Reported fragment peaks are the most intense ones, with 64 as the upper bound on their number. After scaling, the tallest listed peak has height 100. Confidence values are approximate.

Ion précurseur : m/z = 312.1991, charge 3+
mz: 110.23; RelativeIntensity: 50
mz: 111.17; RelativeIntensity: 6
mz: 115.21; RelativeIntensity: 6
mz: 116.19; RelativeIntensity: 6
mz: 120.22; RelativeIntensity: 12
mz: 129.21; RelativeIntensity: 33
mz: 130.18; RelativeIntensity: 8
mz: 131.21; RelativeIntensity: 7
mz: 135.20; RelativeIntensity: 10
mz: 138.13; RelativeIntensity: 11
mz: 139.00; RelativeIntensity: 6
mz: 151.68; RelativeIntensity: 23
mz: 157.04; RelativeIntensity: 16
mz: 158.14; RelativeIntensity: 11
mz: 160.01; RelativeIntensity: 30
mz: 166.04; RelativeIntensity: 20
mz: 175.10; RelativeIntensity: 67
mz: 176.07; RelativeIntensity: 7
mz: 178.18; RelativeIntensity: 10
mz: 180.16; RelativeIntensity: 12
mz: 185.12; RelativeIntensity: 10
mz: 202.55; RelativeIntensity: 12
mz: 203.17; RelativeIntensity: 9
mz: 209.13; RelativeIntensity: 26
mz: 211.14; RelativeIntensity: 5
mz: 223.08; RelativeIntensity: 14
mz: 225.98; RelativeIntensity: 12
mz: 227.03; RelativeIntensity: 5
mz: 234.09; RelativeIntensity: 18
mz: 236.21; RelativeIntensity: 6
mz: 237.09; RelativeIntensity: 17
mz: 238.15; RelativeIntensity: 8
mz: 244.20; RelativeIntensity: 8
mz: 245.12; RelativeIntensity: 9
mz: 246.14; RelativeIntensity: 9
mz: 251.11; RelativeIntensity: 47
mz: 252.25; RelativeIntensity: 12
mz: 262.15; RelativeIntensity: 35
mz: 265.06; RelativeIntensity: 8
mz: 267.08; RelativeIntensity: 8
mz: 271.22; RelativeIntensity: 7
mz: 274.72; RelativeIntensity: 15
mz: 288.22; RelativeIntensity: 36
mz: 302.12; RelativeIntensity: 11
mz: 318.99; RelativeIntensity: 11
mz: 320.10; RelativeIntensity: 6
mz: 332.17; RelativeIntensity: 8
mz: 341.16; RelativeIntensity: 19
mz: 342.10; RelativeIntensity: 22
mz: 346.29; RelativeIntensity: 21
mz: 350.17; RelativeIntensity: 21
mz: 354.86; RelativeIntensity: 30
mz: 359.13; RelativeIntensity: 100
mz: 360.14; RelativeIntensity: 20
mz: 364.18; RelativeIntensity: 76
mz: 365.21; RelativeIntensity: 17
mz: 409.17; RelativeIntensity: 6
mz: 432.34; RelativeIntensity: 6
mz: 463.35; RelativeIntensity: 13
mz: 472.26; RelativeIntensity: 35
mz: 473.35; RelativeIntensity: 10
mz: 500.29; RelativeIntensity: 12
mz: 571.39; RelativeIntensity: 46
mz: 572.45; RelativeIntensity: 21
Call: LLHVLPSR
Conf.: 99%
Modifications: none | Formula: C43H75N13O10 | Monoisotopic mass: 933.5760 Da | Mass error: -0.5 ppm | Residues whose order the peaks leave open: none
Explained peaks: y1 (175.10), y2 (262.15), y3 (359.13), y4 (472.26), y5 (571.39), y6++ (354.86), b3 (364.18), b4 (463.35), y1-H2O (157.04), y2-H2O (244.20), y2-NH3 (245.12), y3-H2O (341.16), b2-H2O (209.13), y4++ or y6+++ (237.09), immonium H (110.23), y3 13C (360.14), b3 13C (365.21), y4 13C (473.35), y5 13C (572.45)

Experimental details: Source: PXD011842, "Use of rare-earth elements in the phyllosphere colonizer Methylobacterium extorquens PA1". Sample source (organism): Methylorubrum extorquens PA1. The sample: strain: PA1; material: bacterial cells; setting: in planta (Arabidopsis thaliana phyllosphere). Digestion of the proteins employed trypsin. MS instrument: Orbitrap Fusion | fragmentation: HCD. Low-resolution MS/MS; allow 0.5 m/z on fragment masses.